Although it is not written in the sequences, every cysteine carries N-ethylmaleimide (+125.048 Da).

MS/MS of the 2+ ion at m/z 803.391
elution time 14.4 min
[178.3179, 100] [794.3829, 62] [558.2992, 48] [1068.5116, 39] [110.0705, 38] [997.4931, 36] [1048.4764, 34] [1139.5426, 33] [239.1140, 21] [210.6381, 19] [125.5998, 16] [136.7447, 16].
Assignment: HTDLAATSNHPASQR [probable, 90%]
Mods: none; Chemical formula: C65H104N24O24; Monoisotopic mass: 1604.7655 Da; Matched intensity: 67%; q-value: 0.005; Neutral mass: 1604.767 Da; Stretches of unproven order: H1-T2, D3-L4, T7-H10, P11-R15
Interpreted peaks: 558.2992 (y5+) | 997.4931 (y9+) | 1068.5116 (y10+) | 1139.5426 (y11+) | 239.1140 (b2+) | 1048.4764 (b10+) | 794.3829 (precursor-H2O++) | 110.0705 (imm H)

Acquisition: Species in the dataset: Yarrowia lipolytica and Rhodotorula toruloides. Sample conditions: strain: IFO0880; material: cells; method: label-free data-dependent acquisition, Orbitrap Fusion Lumos. The proteins were cleaved with trypsin. The fragments were produced by HCD.